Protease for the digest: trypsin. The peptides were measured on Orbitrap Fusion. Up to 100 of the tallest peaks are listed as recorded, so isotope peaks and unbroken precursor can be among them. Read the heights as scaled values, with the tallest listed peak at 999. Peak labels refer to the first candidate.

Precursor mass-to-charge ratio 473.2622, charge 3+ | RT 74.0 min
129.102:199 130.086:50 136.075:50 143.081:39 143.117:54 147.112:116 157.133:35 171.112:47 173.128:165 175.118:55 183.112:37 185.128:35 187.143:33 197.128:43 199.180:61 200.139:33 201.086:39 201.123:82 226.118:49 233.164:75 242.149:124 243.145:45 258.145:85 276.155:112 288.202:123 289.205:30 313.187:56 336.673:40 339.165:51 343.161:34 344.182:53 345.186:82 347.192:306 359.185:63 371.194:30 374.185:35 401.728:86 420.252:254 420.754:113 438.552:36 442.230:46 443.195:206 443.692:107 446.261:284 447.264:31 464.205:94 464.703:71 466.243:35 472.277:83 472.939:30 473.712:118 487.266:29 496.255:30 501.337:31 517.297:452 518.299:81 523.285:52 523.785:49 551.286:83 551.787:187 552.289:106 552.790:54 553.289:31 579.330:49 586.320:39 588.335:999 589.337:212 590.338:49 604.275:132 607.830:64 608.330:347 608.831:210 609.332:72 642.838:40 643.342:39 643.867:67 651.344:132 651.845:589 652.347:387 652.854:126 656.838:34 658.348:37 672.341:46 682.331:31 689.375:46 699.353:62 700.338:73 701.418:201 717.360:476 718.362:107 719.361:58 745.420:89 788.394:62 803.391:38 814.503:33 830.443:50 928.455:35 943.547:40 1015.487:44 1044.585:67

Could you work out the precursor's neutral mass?
Result 1416.765 Da; calc: (m/z − 1.00728) × 3.

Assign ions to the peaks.
y_1 +K: 147.112
y_2 +E: 276.155
y_3 +A: 347.192
y_4 +V: 446.261
y_5 +A: 517.297
y_6 +A: 588.335
y_7 +I: 701.418
y_8 +L: 814.503
y_9 +E: 943.547
y_10 +T: 1044.585
y_12 2+ +NK: 643.867
b_3 +MNK: 374.185
b_5 +TE: 604.275
b_6 +L: 717.360
b_6 2+: 359.185
b_7 +I: 830.443
y_1-H2O: 129.102
y_1-NH3: 130.086
y_2-H2O: 258.145
b_6-H2O: 699.353
b_6-NH3: 700.338
internal-AA: 143.081
internal-AV-CO: 143.117
internal-IA-CO: 157.133
internal-AV: 171.112
internal-IA: 185.128
internal-AE: 201.086
internal-AAV: 242.149
internal-NK: 243.145
internal-AAVA: 313.187
internal-TEL: 344.182
internal-AVAE: 371.194
internal-KTEL: 472.277
y_4 isotope: 447.264
y_5 isotope: 518.299
y_6 isotope: 589.337
y_6 2nd isotope: 590.338
b_6 isotope: 718.362
b_6 2nd isotope: 719.361

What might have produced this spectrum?
#1 MNKTELIAAVAEK (0.99)

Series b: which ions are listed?
b3, b5, b6 and b7.

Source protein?
DNA-binding protein HU-beta (ABID13_002182, A0A3E2V3P2, Enterocloster citroniae), residues 1 to 13 (other genes whose proteins hold it: 2).

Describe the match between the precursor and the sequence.
Computed m/z 473.2622, giving +0.1 ppm error.